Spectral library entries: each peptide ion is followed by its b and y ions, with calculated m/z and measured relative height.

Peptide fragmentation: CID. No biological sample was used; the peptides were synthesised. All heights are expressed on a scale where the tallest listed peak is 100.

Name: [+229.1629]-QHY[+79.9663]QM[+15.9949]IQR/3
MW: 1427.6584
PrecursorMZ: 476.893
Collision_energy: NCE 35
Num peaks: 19
175.119 29 y1
208.634 2 y3++
248.147 37 b2++
303.178 27 y2
346.181 8 y5++
358.229 24 b1
369.662 79 b3++
416.262 40 y3
433.692 90 b4++
467.696 100 y6++
495.288 87 b2
507.209 44 b5++
536.226 12 y7++
563.297 57 y4
627.781 49 b7++
691.356 31 y5
738.317 10 b3
866.376 5 b4
934.385 13 y6

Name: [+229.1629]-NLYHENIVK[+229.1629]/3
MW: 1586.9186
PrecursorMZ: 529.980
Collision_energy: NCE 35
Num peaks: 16
376.276 36 y1
379.213 27 b4++
416.260 2 y5++
443.735 59 b5++
457.297 4 b2
475.344 82 y2
484.790 5 y6++
500.756 100 b6++
557.298 78 b7++
588.428 15 y3
606.832 11 b8++
620.361 18 b3
702.471 28 y4
757.419 12 b4
831.514 9 y5
886.462 2 b5

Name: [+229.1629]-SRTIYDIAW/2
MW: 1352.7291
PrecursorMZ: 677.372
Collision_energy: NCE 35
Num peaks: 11
205.097 2 y1
276.134 3 y2
425.753 2 b5++
483.266 100 b6++
539.808 26 b7++
574.351 2 b3
575.327 56 b8++
850.498 2 b5
965.525 7 b6
1078.609 7 b7
1149.646 11 b8

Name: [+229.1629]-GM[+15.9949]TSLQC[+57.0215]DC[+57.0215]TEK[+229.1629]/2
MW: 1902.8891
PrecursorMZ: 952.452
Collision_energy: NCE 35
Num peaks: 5
376.276 67 y1
1041.454 67 y6
1138.507 100 b8
1169.513 33 y7
1369.629 33 y9

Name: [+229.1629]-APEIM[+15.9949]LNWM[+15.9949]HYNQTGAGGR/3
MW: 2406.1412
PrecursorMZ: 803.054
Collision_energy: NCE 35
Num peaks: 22
301.207 7 b1
417.220 3 y5
518.268 3 y6
527.303 3 b3
530.750 10 y10++
604.267 3 y11++
640.387 3 b4
646.327 7 y7
697.307 7 y12++
742.865 7 b10++
754.328 10 y13++
760.370 100 y8
787.422 10 b5
824.397 3 b11++
881.418 3 b12++
923.433 13 y9
945.447 3 b13++
1014.549 7 b7
1053.978 7 y18++
1060.492 13 y10
1088.511 3 b17++
1117.022 3 b18++